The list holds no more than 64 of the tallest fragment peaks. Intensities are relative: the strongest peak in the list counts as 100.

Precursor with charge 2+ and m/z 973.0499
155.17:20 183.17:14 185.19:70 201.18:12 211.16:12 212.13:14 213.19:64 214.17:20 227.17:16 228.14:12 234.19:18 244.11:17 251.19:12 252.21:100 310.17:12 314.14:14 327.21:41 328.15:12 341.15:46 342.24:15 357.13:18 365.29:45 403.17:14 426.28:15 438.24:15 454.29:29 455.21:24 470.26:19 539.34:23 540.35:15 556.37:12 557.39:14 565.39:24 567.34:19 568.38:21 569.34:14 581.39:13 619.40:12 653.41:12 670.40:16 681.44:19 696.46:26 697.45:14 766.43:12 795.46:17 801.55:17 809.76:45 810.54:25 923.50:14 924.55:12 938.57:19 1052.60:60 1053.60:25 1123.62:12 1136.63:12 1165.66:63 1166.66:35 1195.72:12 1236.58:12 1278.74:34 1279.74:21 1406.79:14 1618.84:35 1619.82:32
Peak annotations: 155.17 -> y1; 185.19 -> a2; 213.19 -> b2; 234.19 -> y2-H2O; 252.21 -> y2; 310.17 -> b3-NH3; 327.21 -> b3; 365.29 -> y3; 470.26 -> y8++; 539.34 -> b5; 565.39 -> y5; 696.46 -> y6; 697.45 -> y6 isotope; 809.76 -> y14++ or y7; 938.57 -> y8; 1052.60 -> y9; 1053.60 -> y9 isotope; 1136.63 -> b10; 1165.66 -> y10; 1166.66 -> y10 isotope; 1278.74 -> y11; 1279.74 -> y11 isotope; 1406.79 -> y12; 1618.84 -> y14; 1619.82 -> y14 isotope
First choice: LVNPDQLLNEIMSILPK[Label:13C(6)15N(2)]
Confidence: secure
Intensity explained: 58% | Cleavages seen: 13 of 16 | Protein match: Maternal embryonic leucine zipper kinase (MELK, Q14680) | Organism: Homo sapiens | Precursor neutral mass: 1944.085 Da | Order taken from the database: L1-V2, P4-D5, S13-I14

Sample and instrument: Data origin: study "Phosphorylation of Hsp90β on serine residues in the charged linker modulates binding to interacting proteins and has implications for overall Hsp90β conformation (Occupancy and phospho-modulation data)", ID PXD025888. The sample comes from Homo sapiens. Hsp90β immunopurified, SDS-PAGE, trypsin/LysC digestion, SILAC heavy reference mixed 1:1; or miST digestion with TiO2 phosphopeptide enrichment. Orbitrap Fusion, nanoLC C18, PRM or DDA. Recorded on Orbitrap Fusion. Fragment tolerance: 0.5 m/z.